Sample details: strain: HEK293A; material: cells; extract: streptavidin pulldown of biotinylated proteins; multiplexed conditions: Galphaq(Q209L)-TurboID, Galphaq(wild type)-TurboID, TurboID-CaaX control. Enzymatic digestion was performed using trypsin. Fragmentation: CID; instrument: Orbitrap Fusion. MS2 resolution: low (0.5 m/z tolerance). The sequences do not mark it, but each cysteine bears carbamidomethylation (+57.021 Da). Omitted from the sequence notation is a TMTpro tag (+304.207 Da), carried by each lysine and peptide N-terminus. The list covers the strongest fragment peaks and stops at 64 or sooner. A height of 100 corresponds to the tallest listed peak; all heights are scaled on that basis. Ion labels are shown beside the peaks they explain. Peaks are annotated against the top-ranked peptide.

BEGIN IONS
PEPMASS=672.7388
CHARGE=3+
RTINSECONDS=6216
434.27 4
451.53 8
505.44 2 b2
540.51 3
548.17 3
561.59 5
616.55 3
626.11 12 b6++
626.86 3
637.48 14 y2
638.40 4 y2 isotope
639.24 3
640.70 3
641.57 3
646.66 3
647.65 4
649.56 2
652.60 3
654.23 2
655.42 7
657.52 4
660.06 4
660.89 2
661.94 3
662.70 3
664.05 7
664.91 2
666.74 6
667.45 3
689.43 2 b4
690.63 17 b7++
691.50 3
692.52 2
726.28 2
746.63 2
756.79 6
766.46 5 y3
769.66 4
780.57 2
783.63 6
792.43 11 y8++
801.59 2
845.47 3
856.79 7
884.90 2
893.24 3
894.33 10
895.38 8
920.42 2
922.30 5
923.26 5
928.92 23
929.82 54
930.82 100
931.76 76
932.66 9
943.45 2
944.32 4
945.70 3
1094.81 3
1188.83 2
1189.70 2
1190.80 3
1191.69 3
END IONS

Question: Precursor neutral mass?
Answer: Neutral mass = 3 × (m/z − 1.00728) = 2015.195 Da.

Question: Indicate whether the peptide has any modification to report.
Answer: Negative.

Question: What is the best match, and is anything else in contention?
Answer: EAALKEEWK
Match probability: 99%